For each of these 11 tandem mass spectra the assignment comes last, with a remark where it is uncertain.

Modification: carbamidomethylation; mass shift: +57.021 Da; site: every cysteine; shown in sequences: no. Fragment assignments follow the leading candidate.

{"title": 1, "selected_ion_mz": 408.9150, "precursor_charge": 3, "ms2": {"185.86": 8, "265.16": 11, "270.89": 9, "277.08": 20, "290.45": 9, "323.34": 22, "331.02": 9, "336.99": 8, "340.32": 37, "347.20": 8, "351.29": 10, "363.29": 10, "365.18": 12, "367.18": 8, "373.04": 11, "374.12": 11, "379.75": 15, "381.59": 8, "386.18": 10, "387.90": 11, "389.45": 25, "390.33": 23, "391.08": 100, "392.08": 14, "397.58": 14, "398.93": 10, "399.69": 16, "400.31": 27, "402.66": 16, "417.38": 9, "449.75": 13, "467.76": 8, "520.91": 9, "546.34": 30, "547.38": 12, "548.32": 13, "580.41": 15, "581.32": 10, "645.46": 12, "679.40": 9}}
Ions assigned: none made
Candidate peptides: no peptide assigned

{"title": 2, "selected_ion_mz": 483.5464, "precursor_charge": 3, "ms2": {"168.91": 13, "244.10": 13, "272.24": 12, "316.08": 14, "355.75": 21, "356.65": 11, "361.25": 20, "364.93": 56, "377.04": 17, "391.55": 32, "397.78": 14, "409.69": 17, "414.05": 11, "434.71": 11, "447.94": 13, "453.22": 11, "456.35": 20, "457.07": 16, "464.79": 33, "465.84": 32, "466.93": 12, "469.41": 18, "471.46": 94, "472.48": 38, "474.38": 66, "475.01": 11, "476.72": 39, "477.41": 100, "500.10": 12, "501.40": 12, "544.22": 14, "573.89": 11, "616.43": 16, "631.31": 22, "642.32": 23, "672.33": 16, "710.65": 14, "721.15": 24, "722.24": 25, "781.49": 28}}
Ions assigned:
m/z 244.10: y4^2+
m/z 544.22: y5
m/z 631.31: y6
m/z 316.08: y6^2+
m/z 364.93: y7^2+
m/z 721.15: b6
m/z 361.25: b6^2+
m/z 409.69: b7^2+
m/z 453.22: b8^2+
m/z 477.41: prec-H2O^3+
Candidate peptides:
- HM[Oxidation]FSSDPSGPTNR (fair)

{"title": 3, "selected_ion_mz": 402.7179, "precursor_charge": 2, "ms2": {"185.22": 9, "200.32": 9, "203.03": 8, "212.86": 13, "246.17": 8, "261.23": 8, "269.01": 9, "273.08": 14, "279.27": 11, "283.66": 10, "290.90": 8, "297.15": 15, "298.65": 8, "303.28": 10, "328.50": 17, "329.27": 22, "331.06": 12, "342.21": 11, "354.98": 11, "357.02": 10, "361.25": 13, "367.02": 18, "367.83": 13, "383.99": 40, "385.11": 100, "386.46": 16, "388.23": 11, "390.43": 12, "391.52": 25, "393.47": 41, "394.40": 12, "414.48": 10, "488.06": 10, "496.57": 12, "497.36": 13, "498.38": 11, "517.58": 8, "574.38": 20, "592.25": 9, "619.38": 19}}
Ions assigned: none made
Candidate peptides: unknown

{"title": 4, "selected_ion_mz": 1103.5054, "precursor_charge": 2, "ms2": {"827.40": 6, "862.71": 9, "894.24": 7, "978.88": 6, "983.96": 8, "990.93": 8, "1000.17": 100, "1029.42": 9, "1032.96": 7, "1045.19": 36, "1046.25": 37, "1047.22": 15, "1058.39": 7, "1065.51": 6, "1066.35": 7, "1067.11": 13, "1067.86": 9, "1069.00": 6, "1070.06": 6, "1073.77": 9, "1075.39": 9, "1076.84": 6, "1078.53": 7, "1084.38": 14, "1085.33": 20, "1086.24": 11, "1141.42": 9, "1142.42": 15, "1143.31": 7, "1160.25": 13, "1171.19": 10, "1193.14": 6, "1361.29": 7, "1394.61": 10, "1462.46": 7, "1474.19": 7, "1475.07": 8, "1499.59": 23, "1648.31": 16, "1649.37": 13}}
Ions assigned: none made
Candidate peptides: no confident match

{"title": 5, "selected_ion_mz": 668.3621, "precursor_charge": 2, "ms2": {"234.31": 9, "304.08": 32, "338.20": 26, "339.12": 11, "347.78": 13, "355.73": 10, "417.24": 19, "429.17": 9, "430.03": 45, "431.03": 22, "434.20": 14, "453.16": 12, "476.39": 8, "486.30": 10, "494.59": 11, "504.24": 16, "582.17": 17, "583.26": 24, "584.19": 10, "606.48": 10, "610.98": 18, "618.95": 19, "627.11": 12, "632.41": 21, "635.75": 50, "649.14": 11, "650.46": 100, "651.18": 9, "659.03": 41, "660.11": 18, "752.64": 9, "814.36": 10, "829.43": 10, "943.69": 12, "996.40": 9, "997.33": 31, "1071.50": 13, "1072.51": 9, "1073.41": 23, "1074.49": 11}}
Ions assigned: none made
Candidate peptides: no peptide assigned

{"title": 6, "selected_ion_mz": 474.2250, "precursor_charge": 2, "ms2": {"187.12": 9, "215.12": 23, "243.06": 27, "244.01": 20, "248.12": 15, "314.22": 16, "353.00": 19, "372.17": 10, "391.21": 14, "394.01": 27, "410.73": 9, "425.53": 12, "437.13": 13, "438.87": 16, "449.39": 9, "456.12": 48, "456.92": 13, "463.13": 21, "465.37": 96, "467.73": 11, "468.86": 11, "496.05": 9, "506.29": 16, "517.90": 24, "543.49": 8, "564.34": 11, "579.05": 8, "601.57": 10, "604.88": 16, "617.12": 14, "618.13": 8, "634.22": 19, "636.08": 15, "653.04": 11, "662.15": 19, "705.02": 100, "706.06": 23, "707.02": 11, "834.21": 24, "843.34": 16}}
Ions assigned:
m/z 391.21: y3
m/z 506.29: y4
m/z 634.22: y5
m/z 705.02: y6
m/z 834.21: y7
m/z 243.06: b2
m/z 314.22: b3
m/z 215.12: a2
m/z 465.37: prec-H2O^2+
m/z 706.06: y6 isotope
Candidate peptides:
- IEAQDTDR (good)
Explained intensity: 45%; Cleavages seen: 5 of 7; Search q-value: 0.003

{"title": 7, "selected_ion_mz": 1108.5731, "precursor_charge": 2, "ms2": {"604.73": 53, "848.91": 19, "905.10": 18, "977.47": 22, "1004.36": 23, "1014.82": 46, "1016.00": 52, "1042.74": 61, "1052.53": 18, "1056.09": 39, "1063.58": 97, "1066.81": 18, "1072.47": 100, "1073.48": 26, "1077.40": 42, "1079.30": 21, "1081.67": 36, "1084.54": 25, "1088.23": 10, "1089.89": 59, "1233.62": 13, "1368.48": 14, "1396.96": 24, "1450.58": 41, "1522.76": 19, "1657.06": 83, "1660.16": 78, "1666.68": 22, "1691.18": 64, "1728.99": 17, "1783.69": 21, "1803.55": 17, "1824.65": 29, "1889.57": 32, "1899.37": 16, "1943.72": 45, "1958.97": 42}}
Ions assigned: none made
Candidate peptides: no peptide assigned

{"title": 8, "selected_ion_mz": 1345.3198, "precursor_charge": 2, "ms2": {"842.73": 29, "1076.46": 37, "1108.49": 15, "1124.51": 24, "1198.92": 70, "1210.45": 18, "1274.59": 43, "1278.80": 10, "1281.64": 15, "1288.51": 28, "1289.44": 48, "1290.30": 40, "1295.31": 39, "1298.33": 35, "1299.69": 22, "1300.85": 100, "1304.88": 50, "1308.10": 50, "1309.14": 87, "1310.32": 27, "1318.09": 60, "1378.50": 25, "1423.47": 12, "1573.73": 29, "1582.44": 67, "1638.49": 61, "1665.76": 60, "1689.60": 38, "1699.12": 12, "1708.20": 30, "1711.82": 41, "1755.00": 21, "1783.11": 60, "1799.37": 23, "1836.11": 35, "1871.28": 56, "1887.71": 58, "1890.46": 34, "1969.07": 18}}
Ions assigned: none made
Candidate peptides: not identified

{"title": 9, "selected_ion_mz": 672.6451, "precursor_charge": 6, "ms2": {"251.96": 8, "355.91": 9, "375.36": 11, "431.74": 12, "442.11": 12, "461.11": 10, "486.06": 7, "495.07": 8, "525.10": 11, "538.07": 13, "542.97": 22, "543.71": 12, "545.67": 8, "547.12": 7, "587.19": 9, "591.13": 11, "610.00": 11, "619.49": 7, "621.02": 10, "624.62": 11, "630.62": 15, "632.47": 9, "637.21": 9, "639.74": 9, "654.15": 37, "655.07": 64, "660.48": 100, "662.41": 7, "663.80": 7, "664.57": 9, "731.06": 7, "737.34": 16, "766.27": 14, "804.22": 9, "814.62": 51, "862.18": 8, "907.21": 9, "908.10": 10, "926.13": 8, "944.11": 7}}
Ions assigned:
m/z 591.13: y5
m/z 525.10: y9^2+
m/z 926.13: y18^2+
m/z 610.00: b5
Candidate peptides:
- QHSPCPRESTFVSVSEHQSSGAGIESSLEAEEESLSR (fair)

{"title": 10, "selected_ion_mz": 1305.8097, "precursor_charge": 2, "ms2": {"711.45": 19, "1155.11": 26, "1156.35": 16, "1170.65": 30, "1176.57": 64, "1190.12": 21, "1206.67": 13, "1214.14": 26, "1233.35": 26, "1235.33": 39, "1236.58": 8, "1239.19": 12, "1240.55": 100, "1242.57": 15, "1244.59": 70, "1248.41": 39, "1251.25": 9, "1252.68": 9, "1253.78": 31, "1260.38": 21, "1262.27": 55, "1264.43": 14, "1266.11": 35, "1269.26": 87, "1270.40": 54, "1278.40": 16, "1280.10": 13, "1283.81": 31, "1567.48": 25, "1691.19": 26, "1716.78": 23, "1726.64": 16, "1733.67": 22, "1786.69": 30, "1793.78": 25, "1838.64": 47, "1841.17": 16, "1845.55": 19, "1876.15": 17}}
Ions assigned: none made
Candidate peptides: unassigned

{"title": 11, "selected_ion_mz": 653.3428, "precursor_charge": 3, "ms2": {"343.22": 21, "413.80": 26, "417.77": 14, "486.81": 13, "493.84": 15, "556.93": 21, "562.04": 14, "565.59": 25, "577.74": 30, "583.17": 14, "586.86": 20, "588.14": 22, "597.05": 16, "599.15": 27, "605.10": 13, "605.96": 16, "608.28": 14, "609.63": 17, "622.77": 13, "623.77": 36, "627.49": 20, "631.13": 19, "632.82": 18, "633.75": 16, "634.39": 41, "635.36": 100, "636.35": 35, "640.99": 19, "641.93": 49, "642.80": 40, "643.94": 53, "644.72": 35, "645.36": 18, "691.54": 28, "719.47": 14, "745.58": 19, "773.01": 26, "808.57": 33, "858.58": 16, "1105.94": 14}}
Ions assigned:
m/z 343.22: y3
m/z 634.39: y6
m/z 417.77: y8^2+
m/z 605.96: y12^2+
m/z 635.36: b6
m/z 627.49: b12^2+
m/z 691.54: b14^2+
m/z 773.01: b15^2+
m/z 808.57: b16^2+
m/z 636.35: b6 isotope
Candidate peptides:
- IDHGVLLVGYGEAGYAPAR (good)
Explained intensity: 34%; Cleavages seen: 8 of 18; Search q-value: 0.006

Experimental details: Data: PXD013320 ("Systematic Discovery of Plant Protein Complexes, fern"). Species: Ceratopteris richardii. Proteins were digested with trypsin. Source instrument: Orbitrap Fusion. Fragments were measured at unit resolution, so match them within 0.5 m/z.